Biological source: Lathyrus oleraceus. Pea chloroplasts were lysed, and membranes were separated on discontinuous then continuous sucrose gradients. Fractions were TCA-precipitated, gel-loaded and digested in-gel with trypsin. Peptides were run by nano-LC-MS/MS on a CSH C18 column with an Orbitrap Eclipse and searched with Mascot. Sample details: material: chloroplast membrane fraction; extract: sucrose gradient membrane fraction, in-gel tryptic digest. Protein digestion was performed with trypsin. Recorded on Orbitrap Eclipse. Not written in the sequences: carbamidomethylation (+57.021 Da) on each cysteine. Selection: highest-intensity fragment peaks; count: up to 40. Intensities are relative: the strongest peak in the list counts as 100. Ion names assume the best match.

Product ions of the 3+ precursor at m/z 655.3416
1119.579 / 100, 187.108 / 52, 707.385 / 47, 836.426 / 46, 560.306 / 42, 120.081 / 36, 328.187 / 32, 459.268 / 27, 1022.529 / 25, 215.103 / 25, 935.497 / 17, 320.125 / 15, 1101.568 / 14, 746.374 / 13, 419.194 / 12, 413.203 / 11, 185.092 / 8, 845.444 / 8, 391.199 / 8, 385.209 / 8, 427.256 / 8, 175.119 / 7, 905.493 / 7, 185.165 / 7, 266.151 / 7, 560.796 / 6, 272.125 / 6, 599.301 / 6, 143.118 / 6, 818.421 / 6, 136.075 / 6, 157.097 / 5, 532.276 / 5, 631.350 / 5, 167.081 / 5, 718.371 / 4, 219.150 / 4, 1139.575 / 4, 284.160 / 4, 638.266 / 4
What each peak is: 175.119 y1 +R | 459.268 y4 +GNI | 707.385 y6 +FT | 836.426 y7 +E | 935.497 y8 +V | 1022.529 y9 +S | 1119.579 y10 +P | 215.103 b2 +DV | 328.187 b3 +L | 427.256 b4 +V | 599.301 b6 +GD | 746.374 b7 +F | 845.444 b8 +V | 818.421 y7-H2O | 1101.568 y10-H2O | 187.108 a2 | 157.097 internal-VG | 167.081 internal-PS-H2O | 185.092 internal-PS | 266.151 internal-VPS-H2O | 272.125 internal-VGD | 284.160 internal-VPS | 320.125 internal-GDF | 385.209 internal-LVGD | 413.203 internal-PSVE | 419.194 internal-VGDF | 120.081 immonium F
Assignment: DVLVGDFVPSVEFTGNIR
P(correct): 99%
Also possible: none
Molecular formula: C89H138N22O28; Theoretical neutral mass: 1963.0051 Da; Intensity explained: 84%; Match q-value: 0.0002; Protein: Uncharacterized protein (KIW84_057316, A0A9D5ANP0); Location: 121-138; Taxon: Pisum sativum